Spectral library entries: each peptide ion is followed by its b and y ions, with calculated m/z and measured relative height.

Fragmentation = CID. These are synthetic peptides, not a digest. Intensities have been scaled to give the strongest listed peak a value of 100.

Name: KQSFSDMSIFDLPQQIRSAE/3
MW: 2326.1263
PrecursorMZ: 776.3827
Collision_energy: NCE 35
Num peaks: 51
219.10 1 y2+
231.62 1 y4++
246.13 1 b4++
288.16 1 y5++
306.13 3 y3+
344.19 1 b3+
347.16 1 b6++
352.19 1 y6++
416.22 1 y7++
456.20 3 b8++
462.23 31 y4+
464.75 32 y8++
491.26 1 b4+
512.74 5 b9++
521.29 14 y9++
575.31 11 y5+
578.29 4 b5+
578.80 4 y10++
586.28 8 b10++
643.79 11 b11++
652.34 10 y11++
693.32 10 b6+
700.33 41 b12++
708.88 8 y12++
752.39 7 y13++
812.89 4 b14++
817.91 2 y14++
824.36 8 b7+
831.43 3 y7+
875.43 3 y15++
876.92 17 b15++
911.39 7 b8+
918.94 2 y16++
928.48 53 y8+
933.46 50 b16++
992.48 2 y17++
1011.51 35 b17++
1024.48 13 b9+
1035.99 40 y18++
1041.57 9 y9+
1055.03 13 b18++
1090.54 100 b19++
1100.02 57 y19++
1156.60 3 y10+
1171.55 2 b10+
1286.57 4 b11+
1303.66 2 y11+
1399.66 12 b12+
1416.75 1 y12+
1496.71 1 b13+
1624.77 1 b14+

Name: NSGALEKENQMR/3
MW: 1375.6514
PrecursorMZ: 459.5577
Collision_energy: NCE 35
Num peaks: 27
175.12 3 y1+
202.08 20 b2+
259.10 5 b3+
274.63 1 y4++
306.16 3 y2+
330.14 10 b4+
339.16 1 y5++
350.68 2 b7++
403.20 7 y6++
415.21 9 b8++
434.22 40 y3+
443.22 7 b5+
467.72 22 y7++
524.27 52 y8++
536.26 3 b10++
548.26 4 y4+
559.78 26 y9++
572.27 1 b6+
588.30 100 y10++
601.78 3 b11++
631.81 38 y11++
677.30 2 y5+
700.36 1 b7+
805.40 1 y6+
829.41 1 b8+
934.44 1 y7+
943.45 1 b9+

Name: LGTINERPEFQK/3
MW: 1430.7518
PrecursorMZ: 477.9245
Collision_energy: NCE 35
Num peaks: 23
147.11 1 y1+
171.11 5 b2+
272.16 3 b3+
324.67 2 y5++
385.24 2 b4+
392.72 1 b7++
402.72 2 y6++
422.24 2 y3+
467.24 6 y7++
499.29 1 b5+
505.77 1 b9++
524.26 56 y8++
551.28 1 y4+
579.30 1 b10++
580.81 34 y9++
628.33 1 b6+
631.33 87 y10++
643.33 4 b11++
648.34 4 y5+
659.84 100 y11++
784.43 1 b7+
1047.52 1 y8+
1160.61 1 y9+